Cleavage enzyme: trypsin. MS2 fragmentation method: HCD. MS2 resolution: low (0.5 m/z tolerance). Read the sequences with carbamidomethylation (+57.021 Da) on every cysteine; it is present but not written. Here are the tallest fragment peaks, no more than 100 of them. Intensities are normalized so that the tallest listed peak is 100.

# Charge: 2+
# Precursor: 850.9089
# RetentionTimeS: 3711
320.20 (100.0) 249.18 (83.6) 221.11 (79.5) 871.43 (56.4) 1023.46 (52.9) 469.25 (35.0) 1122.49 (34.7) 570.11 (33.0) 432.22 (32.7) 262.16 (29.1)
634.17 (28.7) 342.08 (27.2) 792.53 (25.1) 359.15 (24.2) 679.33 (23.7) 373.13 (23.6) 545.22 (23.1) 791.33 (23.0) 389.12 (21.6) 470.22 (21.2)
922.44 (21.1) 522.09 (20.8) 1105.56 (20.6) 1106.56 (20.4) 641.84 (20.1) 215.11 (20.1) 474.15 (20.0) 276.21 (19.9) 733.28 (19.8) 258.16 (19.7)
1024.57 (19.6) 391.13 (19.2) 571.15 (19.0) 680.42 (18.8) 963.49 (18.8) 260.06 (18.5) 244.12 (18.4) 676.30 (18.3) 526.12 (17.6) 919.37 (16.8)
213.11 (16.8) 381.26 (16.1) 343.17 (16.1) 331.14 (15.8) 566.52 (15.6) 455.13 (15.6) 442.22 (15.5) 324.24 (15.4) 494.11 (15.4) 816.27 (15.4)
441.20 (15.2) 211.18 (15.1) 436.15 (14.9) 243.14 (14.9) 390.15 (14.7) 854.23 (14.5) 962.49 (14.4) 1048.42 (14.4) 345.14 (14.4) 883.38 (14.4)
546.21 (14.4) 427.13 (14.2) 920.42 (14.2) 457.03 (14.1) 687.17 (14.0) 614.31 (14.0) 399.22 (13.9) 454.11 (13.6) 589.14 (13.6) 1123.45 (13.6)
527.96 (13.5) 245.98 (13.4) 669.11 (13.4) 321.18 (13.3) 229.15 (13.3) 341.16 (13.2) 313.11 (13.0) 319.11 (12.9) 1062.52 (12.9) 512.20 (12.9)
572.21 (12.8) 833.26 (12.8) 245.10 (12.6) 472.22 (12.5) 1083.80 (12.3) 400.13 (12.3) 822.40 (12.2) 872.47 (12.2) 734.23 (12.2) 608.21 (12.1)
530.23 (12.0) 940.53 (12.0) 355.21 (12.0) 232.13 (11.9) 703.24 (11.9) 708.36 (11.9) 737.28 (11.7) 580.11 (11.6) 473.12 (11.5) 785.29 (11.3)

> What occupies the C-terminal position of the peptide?
Lysine, K.

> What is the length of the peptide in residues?
15 residues in total.

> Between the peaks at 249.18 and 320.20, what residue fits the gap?
The step is 71.02; alanine (A) has residue mass 71.04 and matches it.

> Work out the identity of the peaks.
a(2) 221.11
y(2)-18 244.12
b(2) 249.18
y(2) 262.16
b(3) 320.20
y(4) 432.22
y(5) 545.22
y(6) 676.30
y(7) 791.33
y(8) 922.44
y(9) 1023.46
y(9)+i 1024.57
y(10)-17 1105.56
y(10) 1122.49
y(10)+i 1123.45

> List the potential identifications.
TFAVCVTMDMLGLDK (confidence 0.99)

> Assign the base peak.
m/z 320.20 represents b(3), namely the first 3 residues (TFA), charge 1+.

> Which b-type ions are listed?
b2 and b3.

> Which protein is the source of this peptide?
Pulcherriminic acid synthase (cypX, O34926), residues 134 to 148.